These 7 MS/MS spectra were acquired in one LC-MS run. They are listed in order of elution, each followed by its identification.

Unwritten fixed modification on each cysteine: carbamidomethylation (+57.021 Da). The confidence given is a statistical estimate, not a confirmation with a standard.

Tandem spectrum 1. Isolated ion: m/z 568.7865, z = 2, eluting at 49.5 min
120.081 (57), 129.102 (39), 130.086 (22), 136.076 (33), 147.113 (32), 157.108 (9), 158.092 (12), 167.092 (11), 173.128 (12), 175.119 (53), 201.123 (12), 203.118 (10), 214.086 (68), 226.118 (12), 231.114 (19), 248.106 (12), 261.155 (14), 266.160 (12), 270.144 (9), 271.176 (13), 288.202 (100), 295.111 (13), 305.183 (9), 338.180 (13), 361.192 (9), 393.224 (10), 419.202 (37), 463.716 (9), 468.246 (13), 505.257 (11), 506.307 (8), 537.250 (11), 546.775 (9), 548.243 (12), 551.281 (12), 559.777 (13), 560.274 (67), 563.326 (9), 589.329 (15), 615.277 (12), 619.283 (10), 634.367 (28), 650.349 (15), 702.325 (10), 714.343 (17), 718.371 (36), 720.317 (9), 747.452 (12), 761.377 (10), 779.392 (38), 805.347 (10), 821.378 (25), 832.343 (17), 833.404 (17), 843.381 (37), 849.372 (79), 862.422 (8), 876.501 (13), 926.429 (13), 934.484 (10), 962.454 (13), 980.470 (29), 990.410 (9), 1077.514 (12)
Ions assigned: 120.081 is Imm-F, 157.108 is y1-H2O, 158.092 is y1-NH3, 175.119 is y1, 271.176 is y2-NH3, 288.202 is y2, 419.202 is b3, 548.243 is b4, 559.777 is prec-H2O++, 560.274 is prec-NH3++, 589.329 is y5, 619.283 is b5, 702.325 is b6-H2O, 718.371 is y6, 821.378 is a7, 832.343 is b7-NH3, 833.404 is y7, 849.372 is b7, 962.454 is b8, 980.470 is y8
Peptide: RFDEATQ(deam)LR
ID confidence: 99%
Precursor error: -3.3 ppm
Matched intensity: 47%
Species: Homo sapiens
Observed mass: 1135.558 Da
Order taken from the database: T6-Q7

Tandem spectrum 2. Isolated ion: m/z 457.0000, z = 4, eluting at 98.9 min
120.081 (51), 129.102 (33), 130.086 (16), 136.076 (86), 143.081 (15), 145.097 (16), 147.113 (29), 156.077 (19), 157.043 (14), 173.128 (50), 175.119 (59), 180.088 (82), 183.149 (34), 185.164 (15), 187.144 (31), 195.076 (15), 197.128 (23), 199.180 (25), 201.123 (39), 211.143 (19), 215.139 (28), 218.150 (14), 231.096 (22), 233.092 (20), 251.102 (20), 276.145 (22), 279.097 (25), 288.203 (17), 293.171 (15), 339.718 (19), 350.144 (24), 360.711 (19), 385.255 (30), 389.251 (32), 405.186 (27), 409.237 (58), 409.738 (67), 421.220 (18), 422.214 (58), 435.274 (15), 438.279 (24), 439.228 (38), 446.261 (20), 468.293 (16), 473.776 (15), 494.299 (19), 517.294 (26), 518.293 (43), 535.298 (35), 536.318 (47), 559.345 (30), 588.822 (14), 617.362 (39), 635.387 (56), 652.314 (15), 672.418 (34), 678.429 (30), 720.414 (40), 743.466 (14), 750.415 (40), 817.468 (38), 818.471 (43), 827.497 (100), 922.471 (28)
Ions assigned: 175.119 is y1, 288.203 is y2, 389.251 is y3, 473.776 is y8-H2O++, 518.293 is y4, 588.822 is y10++, 617.362 is y5, 827.497 is y7
Peptide: (ac)-HLEINPDHPIVETLR
ID confidence: 90%
Precursor error: +9.8 ppm
Matched intensity: 16%
Species: Homo sapiens
Observed mass: 1823.971 Da
Order taken from the database: H1-N5, P6-H8, P9-I10

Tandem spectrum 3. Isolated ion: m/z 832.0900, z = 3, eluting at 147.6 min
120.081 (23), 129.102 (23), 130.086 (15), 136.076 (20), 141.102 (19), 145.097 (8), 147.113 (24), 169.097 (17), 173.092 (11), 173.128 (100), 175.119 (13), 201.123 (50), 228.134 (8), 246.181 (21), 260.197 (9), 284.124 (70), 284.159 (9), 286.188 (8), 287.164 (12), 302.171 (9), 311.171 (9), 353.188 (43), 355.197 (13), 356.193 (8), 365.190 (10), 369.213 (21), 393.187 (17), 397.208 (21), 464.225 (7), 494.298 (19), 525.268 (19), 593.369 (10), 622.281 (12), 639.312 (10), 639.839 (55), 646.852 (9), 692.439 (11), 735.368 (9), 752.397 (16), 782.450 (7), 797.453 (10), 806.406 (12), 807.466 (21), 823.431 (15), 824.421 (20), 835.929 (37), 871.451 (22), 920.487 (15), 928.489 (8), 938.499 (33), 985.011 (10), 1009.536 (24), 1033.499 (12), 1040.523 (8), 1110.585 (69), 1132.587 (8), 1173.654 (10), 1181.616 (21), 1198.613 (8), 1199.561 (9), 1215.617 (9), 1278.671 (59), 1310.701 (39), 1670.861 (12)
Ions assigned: 120.081 is Imm-F, 129.102 is y1-H2O, 130.086 is y1-NH3, 141.102 is a2, 147.113 is y1, 169.097 is b2, 228.134 is NL internal, 246.181 is y2, 284.124 is b3, 356.193 is LQN internal, 369.213 is a4, 393.187 is PGTH internal, 397.208 is b4, 525.268 is b5, 622.281 is b6-NH3, 639.312 is b6, 639.839 is y11++, 735.368 is b7-NH3, 752.397 is b7, 806.406 is b8-NH3, 823.431 is b8, 824.421 is y7, 835.929 is y15++, 871.451 is y16++, 920.487 is b9, 985.011 is y18++, 1040.523 is y19-NH3++, 1181.616 is y10, 1198.613 is y22++, 1215.617 is b12, 1278.671 is y11, 1670.861 is y15
Peptide: PADLQNLAPGTHPPFITFNSEVK isolated at M+1
ID confidence: 90%
Matched intensity: 51%
Species: Homo sapiens
Observed mass: 2493.248 Da (M+1 peak)
Order taken from the database: G10-H12, P14-I16, T17-E21

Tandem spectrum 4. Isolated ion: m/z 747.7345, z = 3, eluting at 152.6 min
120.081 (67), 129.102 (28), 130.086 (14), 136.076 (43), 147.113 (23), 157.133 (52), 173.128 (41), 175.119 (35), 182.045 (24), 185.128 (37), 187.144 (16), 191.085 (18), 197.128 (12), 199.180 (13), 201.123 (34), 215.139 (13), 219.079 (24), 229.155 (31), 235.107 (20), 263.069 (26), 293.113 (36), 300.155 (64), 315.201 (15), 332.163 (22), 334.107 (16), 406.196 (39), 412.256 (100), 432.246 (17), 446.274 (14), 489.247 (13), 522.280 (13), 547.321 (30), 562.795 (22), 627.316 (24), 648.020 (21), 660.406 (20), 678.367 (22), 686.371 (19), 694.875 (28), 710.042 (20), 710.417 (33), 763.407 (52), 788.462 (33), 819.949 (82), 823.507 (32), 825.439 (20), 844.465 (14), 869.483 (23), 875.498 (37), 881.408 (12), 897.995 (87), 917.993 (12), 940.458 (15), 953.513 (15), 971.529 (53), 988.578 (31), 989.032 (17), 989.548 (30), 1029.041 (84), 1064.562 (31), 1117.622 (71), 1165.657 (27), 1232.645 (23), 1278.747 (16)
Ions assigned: 120.081 is Imm-F, 157.133 is a2, 173.128 is LS-CO internal, 175.119 is y1, 185.128 is b2, 187.144 is LT-CO internal, 197.128 is LT-H2O internal, 201.123 is LS internal, 215.139 is LT internal, 300.155 is b3, 446.274 is y4, 522.280 is LHRN(deam) internal, 547.321 is y5, 562.795 is b10++, 627.316 is b11++, 648.020 is y18+++, 660.406 is y6, 686.371 is y13-NH3++, 694.875 is y13++, 710.042 is y20+++, 763.407 is y14++, 788.462 is y8, 819.949 is y15++, 869.483 is y16++, 875.498 is y9, 897.995 is y17++, 971.529 is y18++, 988.578 is y10, 1029.041 is y19++, 1064.562 is y20++, 1117.622 is y11, 1232.645 is y12
Peptide: LADFGVLHRN(deam)ELSGALTGLTR
ID confidence: 99%
Precursor error: -4.3 ppm
Matched intensity: 60%
Species: Homo sapiens
Observed mass: 2240.182 Da
Order taken from the database: G14-A15, G18-T20

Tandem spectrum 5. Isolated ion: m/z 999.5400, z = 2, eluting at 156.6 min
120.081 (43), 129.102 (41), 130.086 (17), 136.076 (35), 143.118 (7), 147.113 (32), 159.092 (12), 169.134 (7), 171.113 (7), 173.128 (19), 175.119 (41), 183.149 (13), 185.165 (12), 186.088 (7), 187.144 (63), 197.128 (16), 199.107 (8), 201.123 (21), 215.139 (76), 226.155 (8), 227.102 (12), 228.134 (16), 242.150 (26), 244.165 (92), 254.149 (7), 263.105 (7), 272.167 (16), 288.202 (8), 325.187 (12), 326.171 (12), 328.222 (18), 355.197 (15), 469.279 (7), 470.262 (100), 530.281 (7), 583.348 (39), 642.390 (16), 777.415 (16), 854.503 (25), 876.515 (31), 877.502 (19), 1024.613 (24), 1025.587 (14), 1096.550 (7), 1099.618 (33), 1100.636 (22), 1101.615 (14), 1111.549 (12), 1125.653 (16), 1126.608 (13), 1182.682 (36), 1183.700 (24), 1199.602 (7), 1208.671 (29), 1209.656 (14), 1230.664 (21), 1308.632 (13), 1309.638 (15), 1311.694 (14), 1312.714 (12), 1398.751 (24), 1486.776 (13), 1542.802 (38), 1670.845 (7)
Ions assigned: 129.102 is y1-H2O, 130.086 is y1-NH3, 143.118 is GL-CO internal, 147.113 is y1, 171.113 is GL internal, 173.128 is LS-CO internal, 186.088 is QG internal, 187.144 is a2, 197.128 is b2-H2O, 199.107 is PQ(deam)-CO internal, 201.123 is LS internal, 215.139 is b2, 226.155 is y2-H2O, 227.102 is PQ(deam) internal, 242.150 is LQ internal, 244.165 is y2, 328.222 is b3, 355.197 is y3-H2O, 470.262 is y4, 583.348 is y5, 854.503 is y8, 1024.613 is y10, 1125.653 is y11, 1182.682 is y12, 1398.751 is y14, 1542.802 is y16, 1670.845 is y17
Peptide: TILQGSSEGTGLSALLPQ(deam)PK
ID confidence: 99%
Precursor error: -1.3 ppm
Matched intensity: 56%
Species: Homo sapiens
Observed mass: 1997.065 Da
Order taken from the database: T1-I2, G5-S6, S7-E8, G11-L12, S13-L15, P17-Q18

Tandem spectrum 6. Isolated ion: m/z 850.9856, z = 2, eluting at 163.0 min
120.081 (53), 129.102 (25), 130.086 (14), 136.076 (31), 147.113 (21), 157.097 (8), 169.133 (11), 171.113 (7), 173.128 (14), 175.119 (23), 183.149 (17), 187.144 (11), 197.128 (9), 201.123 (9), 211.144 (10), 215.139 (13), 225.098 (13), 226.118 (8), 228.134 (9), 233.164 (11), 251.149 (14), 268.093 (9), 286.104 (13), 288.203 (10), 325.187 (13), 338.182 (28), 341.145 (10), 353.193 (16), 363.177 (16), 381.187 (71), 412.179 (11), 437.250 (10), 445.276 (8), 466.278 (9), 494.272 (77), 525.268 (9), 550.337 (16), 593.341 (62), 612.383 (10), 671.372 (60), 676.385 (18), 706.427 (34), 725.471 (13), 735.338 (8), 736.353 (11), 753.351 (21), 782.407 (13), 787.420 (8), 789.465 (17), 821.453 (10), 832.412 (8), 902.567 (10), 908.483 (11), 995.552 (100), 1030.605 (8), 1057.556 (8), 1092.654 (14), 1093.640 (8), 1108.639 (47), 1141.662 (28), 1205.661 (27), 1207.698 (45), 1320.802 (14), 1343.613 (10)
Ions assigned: 129.102 is a1, 130.086 is y1-NH3, 147.113 is y1, 157.097 is b1, 169.133 is PV-CO internal, 183.149 is LP-CO internal, 197.128 is PV internal, 211.144 is LP internal, 225.098 is SH internal, 226.118 is b2-H2O, 228.134 is VQ internal, 251.149 is HL internal, 325.187 is PVQ internal, 338.182 is SHL internal, 341.145 is PEN internal, 353.193 is a3, 363.177 is b3-H2O, 381.187 is b3, 437.250 is SHLV internal, 445.276 is y4, 466.278 is a4, 494.272 is b4, 525.268 is PENAL internal, 593.341 is b5, 671.372 is y6, 706.427 is b6, 782.407 is y7-NH3, 995.552 is y9, 1030.605 is b9, 1108.639 is y10, 1207.698 is y11
Peptide: (carb)-ISHLVLPVQPENALK
ID confidence: 99%
Precursor error: -3.2 ppm
Matched intensity: 62%
Species: Homo sapiens
Observed mass: 1699.957 Da
Order taken from the database: S2-H3, P7-Q9, P10-E11, N12-L14

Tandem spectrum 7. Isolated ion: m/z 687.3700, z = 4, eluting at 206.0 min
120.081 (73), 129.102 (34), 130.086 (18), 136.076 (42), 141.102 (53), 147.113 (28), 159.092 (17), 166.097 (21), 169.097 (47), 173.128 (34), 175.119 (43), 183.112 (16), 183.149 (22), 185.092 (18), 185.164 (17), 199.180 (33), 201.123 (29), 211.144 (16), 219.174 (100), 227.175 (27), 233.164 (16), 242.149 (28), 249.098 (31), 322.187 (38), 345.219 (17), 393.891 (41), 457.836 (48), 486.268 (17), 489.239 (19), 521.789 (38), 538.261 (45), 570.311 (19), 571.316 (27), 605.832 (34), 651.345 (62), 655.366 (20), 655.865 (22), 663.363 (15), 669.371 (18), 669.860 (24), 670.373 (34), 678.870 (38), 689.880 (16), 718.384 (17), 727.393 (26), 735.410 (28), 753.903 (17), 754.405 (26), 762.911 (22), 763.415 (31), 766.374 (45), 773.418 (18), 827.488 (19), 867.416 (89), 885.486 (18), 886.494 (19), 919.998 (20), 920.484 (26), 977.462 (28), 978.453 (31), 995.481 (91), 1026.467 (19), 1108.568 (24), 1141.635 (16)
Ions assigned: 120.081 is Imm-F, 141.102 is a2, 169.097 is b2, 173.128 is LS-CO internal, 175.119 is y1, 183.112 is LS-H2O internal, 183.149 is PL-CO internal, 199.180 is LL-CO internal, 201.123 is LS internal, 211.144 is PL internal, 227.175 is LL internal, 242.149 is QL internal, 322.187 is y2, 489.239 is y8-H2O++, 538.261 is y4, 570.311 is b12++, 605.832 is b13++, 651.345 is y5, 655.366 is b14++, 655.865 is b14++ isotope, 689.880 is b15-H2O++, 753.903 is b16-H2O++, 754.405 is b16-NH3++, 762.911 is b16++, 763.415 is b16++ isotope, 766.374 is y6, 867.416 is y7, 977.462 is y8-H2O, 978.453 is y8-NH3, 995.481 is y8, 1108.568 is y9
Peptide: APPPLAAALAHEAVSQLLQTDLSEFR isolated at M+1
ID confidence: 90%
Matched intensity: 55%
Species: Homo sapiens
Observed mass: 2745.451 Da (M+1 peak)
Order taken from the database: A1-P2, P3-E12, S15-Q16, S23-E24

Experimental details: The biological material was derived from Homo sapiens. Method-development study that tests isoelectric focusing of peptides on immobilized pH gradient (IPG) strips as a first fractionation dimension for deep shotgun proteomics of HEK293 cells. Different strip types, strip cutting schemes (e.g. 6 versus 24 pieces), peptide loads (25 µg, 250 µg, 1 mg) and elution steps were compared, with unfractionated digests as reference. Recorded for this sample: run type: fraction series; strain: HEK293; material: cells; dose: 250 µg peptide; fraction: 04. Digestion was done with trypsin. The peptide ions were fragmented by HCD.